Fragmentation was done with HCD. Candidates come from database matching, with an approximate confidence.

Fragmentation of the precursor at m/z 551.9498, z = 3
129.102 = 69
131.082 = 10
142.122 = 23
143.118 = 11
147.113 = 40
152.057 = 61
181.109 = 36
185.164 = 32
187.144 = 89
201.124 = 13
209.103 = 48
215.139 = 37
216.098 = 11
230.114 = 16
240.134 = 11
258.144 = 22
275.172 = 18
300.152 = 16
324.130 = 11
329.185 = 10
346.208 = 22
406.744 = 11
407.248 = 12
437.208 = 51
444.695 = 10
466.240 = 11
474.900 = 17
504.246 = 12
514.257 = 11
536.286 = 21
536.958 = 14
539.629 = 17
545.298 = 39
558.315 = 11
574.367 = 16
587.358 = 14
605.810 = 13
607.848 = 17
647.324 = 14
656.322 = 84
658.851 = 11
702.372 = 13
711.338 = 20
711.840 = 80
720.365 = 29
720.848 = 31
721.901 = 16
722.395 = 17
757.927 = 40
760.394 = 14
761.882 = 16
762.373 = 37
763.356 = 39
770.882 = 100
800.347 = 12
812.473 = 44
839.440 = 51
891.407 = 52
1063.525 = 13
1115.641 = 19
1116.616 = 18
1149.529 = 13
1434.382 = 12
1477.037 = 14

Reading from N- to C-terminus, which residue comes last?
The residue is lysine (K).

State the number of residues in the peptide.
14 residues.

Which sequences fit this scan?
ITQTFSHHN[Deamidated]QLAQK - 90%; alternatively ITQTFSHHNQ[Deamidated]LAQK - 5%
Positional isomers that this scan does not fully resolve.

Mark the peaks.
{"770.882": "y13++", "187.144": "a2", "656.322": "y11++", "711.840": "y12-NH3++", "129.102": "y1-H2O", "839.440": "y7", "147.113": "y1", "762.373": "y13-NH3++", "215.139": "b2", "720.365": "y12++", "258.144": "y2-NH3", "346.208": "y3", "711.338": "y12-H2O++", "275.172": "y2", "761.882": "y13-H2O++", "230.114": "internal-TQ", "587.358": "y5", "647.324": "y11-H2O++", "702.372": "y6", "605.810": "y10++", "1063.525": "y9", "514.257": "y13+++", "329.185": "y3-NH3"}
Another precursor seems to contribute: HADIVTTTTHKTLRG (3+, m/z 550.97): b2 209.103, b3 324.130, b5 536.286, y5 574.367, y7 812.473